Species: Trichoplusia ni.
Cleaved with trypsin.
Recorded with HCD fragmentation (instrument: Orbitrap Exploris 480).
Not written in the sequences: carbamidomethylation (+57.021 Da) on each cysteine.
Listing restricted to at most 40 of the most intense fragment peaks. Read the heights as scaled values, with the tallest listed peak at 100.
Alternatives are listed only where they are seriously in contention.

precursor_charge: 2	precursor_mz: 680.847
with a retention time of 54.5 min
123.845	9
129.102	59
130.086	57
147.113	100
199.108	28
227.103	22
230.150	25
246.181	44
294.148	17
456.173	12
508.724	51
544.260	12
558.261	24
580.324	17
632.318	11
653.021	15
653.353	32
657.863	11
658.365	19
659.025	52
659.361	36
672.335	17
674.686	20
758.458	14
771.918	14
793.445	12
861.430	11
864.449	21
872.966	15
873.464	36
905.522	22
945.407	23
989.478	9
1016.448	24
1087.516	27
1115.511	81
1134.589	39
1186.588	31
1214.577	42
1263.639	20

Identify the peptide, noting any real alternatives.
PENDFARDAVVK, probability 0.99

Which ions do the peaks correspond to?
147.113: y_1
246.181: y_2
758.458: y_7
905.522: y_8
1134.589: y_10
1263.639: y_11
632.318: y_11++
227.103: b_2
456.173: b_4
945.407: b_8
1016.448: b_9
508.724: b_9++
1115.511: b_10
558.261: b_10++
1214.577: b_11
129.102: y_1-H2O
130.086: y_1-NH3
199.108: a_2
1087.516: a_10
1186.588: a_11
672.335: precursor-NH3++